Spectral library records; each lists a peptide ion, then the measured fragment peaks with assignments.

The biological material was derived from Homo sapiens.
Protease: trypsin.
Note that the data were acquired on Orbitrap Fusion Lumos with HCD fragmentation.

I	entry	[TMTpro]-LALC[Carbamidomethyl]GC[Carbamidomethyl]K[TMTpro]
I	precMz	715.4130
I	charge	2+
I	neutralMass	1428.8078
Ion m/z              RelativeIntensity    Ion
--------------------------------------------------------------
178.410              100
1269.678             90
1268.680             71
1274.697             70
418.298              61                   b1
1012.524             57                   y6
178.404              55
1273.692             52
489.335              49                   b2
828.402              43                   y4
1272.687             40
451.320              37                   y1
305.214              36                   tag ion
941.486              34                   y5
602.420              31                   b3
390.303              30                   a1
230.170              29
668.372              29                   y3
762.450              23                   b4
1267.687             23
997.513              15
233.180              15
1125.608             14
979.503              14                   b6
1200.649             14
388.288              13
611.351              12                   y2
175.119              9
1197.638             9
819.473              9                    b5
951.507              9                    a6
566.347              8
232.176              7
604.362              7
734.454              7                    a4
671.314              6
276.216              6
348.257              6
110.071              6
238.999              6
403.162              5
237.123              5
574.423              5                    a3
434.203              4
706.898              4                    prec-17^2
472.717              4
475.319              4
304.229              4
929.585              4
1251.657             4
489.151              4
929.528              4
199.783              4
173.150              4
667.266              3
539.227              3
277.118              3
823.446              3
287.135              3
461.341              3                    a2
647.405              3
693.267              3
279.797              3
780.349              3
599.239              3
492.029              3
706.410              3                    prec-18^2
476.351              3
141.074              3
675.699              3
1263.909             3
1107.547             3
619.758              3
1255.660             3
498.696              3
286.643              3
179.169              3
246.713              3
464.745              3
348.603              3
136.076              3
623.062              3
233.187              3
139.572              2
206.094              2
217.179              2
165.634              2
309.110              2
157.992              2
150.915              2
140.963              2
120.081              2
148.328              2
158.115              2
140.968              2
112.501              2
140.216              2
152.125              2
145.372              2
141.681              2
Match confidence: almost certain

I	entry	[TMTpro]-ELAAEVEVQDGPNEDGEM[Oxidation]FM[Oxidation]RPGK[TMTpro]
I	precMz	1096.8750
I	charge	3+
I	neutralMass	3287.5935
Ion m/z              RelativeIntensity    Ion
--------------------------------------------------------------
149.536              100
149.542              79
178.409              56
149.530              51
818.457              46                   b5
919.448              41
149.552              41
149.520              39
1046.567             37                   b7
1075.873             33
149.547              31
618.378              30                   b3
149.526              30
149.557              30
1389.723             30                   b10 M+1
1054.539             30
917.526              29                   b6
434.257              28                   b1
1388.720             25                   b10
887.449              24
689.415              23                   b4
547.341              21                   b2
149.510              21
149.562              21
149.515              21
605.394              21                   y3
149.567              19
1145.636             19                   b8
662.853              18                   y9-64^2
886.947              17
918.946              17                   y14-64^2
149.576              13
149.505              12
951.446              12                   y14^2 M+1
630.854              12
149.486              12
149.496              11
149.586              11
1533.239             11
178.414              10
149.501              10
1535.743             10
230.170              9
149.572              9
149.592              9
149.582              9
149.476              9
149.491              8
149.601              8
149.611              8
178.398              8
1048.869             8
950.944              7                    y14^2
695.354              7                    y9^2 M+1
694.851              7                    y9^2
1500.740             7
149.596              7
149.461              7
149.451              7
1054.206             7
149.621              6
149.466              6
1261.704             6
149.481              6
1325.701             6                    y9-64 M+1
149.471              6
1260.703             6
305.214              6                    tag ion
890.937              6
149.646              6
1274.699             6                    b9 M+1
603.377              5
1273.693             5                    b9
1069.870             5
149.626              5
149.442              5
149.636              5
858.938              5
149.606              5
409.732              5
149.680              5
149.456              5
1091.533             5
149.616              5
149.427              5
976.962              5
790.464              4                    a5
149.631              4
910.440              4
149.407              4
149.432              4
1324.696             4                    y9-64
889.529              4                    a6
149.655              4
1821.828             4
149.417              4
459.266              4
149.670              4
149.446              4
890.435              4
Match confidence: almost certain

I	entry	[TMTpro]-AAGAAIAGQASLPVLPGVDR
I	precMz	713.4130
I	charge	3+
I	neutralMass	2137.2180
Ion m/z              RelativeIntensity    Ion
--------------------------------------------------------------
646.384              100                  b5
852.492              91                   y8
178.405              65
759.468              38                   b6
575.347              28                   b4
543.288              27                   y5
178.412              24
1052.608             22                   y10
380.237              22
830.505              19                   b7
175.119              15                   y1
1124.648             12                   y11 M+1
257.124              11                   int(AGQ)
887.527              11                   b8
415.756              11
169.133              10                   int(PV-28)
1123.644             9                    y11
656.372              9                    y6
543.815              9
526.261              8                    y5-17
965.577              7                    y9
323.695              6
444.267              6
504.310              5                    b3
1821.823             5
309.119              5
197.128              5                    int(PV)
310.212              4                    int(LPV)
369.176              4                    int(PGVD)
186.087              4                    int(GQ)
447.289              4                    b2
1309.726             4                    y13 M+1
169.060              3
755.442              3                    y7
1308.725             3                    y13
376.252              3                    b1
1155.644             3                    b11-18
695.430              3
426.749              3                    y8^2
254.150              3                    int(PGV)
483.255              3
1380.766             3                    y14 M+1
155.081              3                    int(PG)
269.124              3
199.782              3
290.146              2                    y2
852.555              2
645.382              2
451.320              2
1173.652             2                    b11
731.474              2                    a6
852.428              2
929.524              2
185.128              2                    int(AI)
618.392              2                    a5
230.170              2
146.092              2
1889.883             2
1889.700             2
835.466              2                    y8-17
563.351              2                    int(PVLPGV)
157.133              2                    int(AI-28)
281.123              2
136.076              2
1379.758             2                    y14
380.156              2
566.326              2
1268.728             2                    b12-18
798.377              2
1251.699             2                    y12
494.916              2
183.076              2
499.290              2
283.138              2
326.145              2
525.278              2                    y5-18
1015.579             2                    b9
1087.627             2
226.155              2
620.342              2
397.182              2
141.066              2
397.246              1                    int(SLPV)
547.352              1                    a4
252.097              1
935.586              1
1889.504             1
419.293              1                    a2
871.958              1
217.127              1
678.380              1
564.405              1
200.102              1                    int(QA)
530.656              1
509.234              1
507.885              1
1405.918             1
244.926              1
244.163              1
251.113              1
Match confidence: almost certain

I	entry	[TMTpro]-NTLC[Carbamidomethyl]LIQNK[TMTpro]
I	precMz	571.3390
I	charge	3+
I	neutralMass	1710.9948
Ion m/z              RelativeIntensity    Ion
--------------------------------------------------------------
793.419              100                  b4
633.389              65                   b3
906.503              60                   b5
565.363              57                   y2
702.410              55
520.305              51                   b2
693.421              48                   y3
451.320              39                   y1
676.395              33                   y3-17
550.011              20
178.410              20
351.708              18
305.214              16                   tag ion
388.288              16
338.209              15
765.424              13                   a4
806.505              12                   y4
878.508              11                   a5
815.494              10
419.257              9                    b1
747.453              9
1019.587             9                    b6
744.445              8
246.126              8                    int(LC[Carbamidomethyl]-28)
178.403              7
743.946              7
675.409              7                    y3-18
230.169              7
746.954              7
605.394              6                    a3
548.336              6                    y2-17
708.422              6
397.213              6
502.294              5                    b2-18
342.703              5
981.557              5
615.378              4                    b3-18
274.121              4                    int(LC[Carbamidomethyl])
778.947              4
307.184              4
746.450              4
317.198              4
199.180              4
576.331              4
226.081              4
242.149              4                    int(IQ)
116.016              3
175.118              3
775.937              3
303.200              3
987.574              3
181.060              3
745.949              3
233.180              3
492.309              3                    a2
792.419              3
710.426              3
564.360              3
704.391              3
476.278              3
519.302              3
330.187              3
612.351              3
659.369              3
771.467              3
347.214              3                    y3^2
789.479              3                    y4-17
760.957              3
1339.780             3
991.594              2                    a6
828.471              2
777.942              2
589.363              2
1337.784             2
294.195              2
701.409              2
919.590              2                    y5
708.089              2
905.501              2
692.419              2
632.386              2
461.304              2
251.650              2
531.351              2
260.164              2
743.449              2
450.317              2
232.176              2
1327.743             2
760.455              2
1325.741             2
390.266              2
1223.692             2
1335.770             2
826.456              2
369.261              2
776.394              2                    b4-17
338.700              2                    y3-17^2
758.438              2
355.264              2
Match confidence: almost certain

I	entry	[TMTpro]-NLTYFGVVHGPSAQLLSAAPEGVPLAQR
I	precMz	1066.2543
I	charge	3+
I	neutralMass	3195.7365
Ion m/z              RelativeIntensity    Ion
--------------------------------------------------------------
966.535              100                  y9
1000.541             88                   b6
1198.677             82                   b8
1195.640             77                   y12
178.410              69
1099.610             68                   b7
1308.726             45                   y13
178.404              44
584.350              43                   y5
1037.571             43                   y10
888.473              42                   b14^2
110.071              35                   H immonium
1108.608             33                   y11
740.440              32                   y7
945.015              32                   b15^2
796.452              29                   b4
1421.809             24                   y14
633.389              22                   b3
1116.611             21                   b19^2 M+1
1862.006             21                   y19
696.883              21                   b10^2
943.520              21                   b5
668.372              20                   b9^2
1072.086             19                   b18-17^2
1000.038             19                   y20^2
1805.988             19                   y18 M+1
500.775              15
175.119              15                   y1
567.324              14                   y5-17
1804.988             14                   y18
1335.735             14                   b9
1081.091             13                   b18^2 M+1
1071.603             13
1550.870             13                   y15 M+1
419.258              13                   b1
1036.067             12                   b17-18^2
532.341              12                   b2
788.925              11                   b12^2
815.939              11                   b13-18^2 M+1
824.946              10                   b13^2 M+1
1549.866             10                   y15
815.438              10                   b13-18^2
195.087              10                   int(HG)
874.475              9
1116.109             9                    b19^2
824.445              8                    b13^2
1060.914             8                    prec-17^3 M+1
1045.072             8                    b17^2
120.081              8                    F immonium
1080.589             7                    b18^2
833.460              6
389.724              6
931.017              6
810.445              6
578.268              6
1821.682             6
1170.682             6                    a8
1621.908             6                    y16 M+1
374.214              6                    y3
472.264              6
550.307              6
779.920              6                    b12-18^2
615.377              6                    b3-18
1307.721             6
879.967              6                    b14-17^2
1518.309             5
1050.072             5
474.266              5
949.511              5                    y9-17
1620.902             5                    y16
178.399              5
774.926              5
1392.759             5                    b10
1201.656             5
1102.529             5
294.155              4                    int(VHG)
230.169              4
450.209              4
691.351              4
1707.927             4                    y17
832.958              4
1033.541             4
1258.170             4
1999.060             4                    y20
504.347              4                    a2
383.192              4                    int(PEGV)
410.239              4                    int(PLAQ)
1283.186             4
768.459              4                    a4
1128.119             4
554.292              4
1532.853             4                    y15-17
136.076              4                    Y immonium
1107.605             3                    b19-17^2
663.355              3
1060.584             3                    prec-17^3
237.134              3                    int(VH)
384.186              3                    int(PSAQ)
869.481              3                    y8
991.531              3                    y20-17^2
Match confidence: almost certain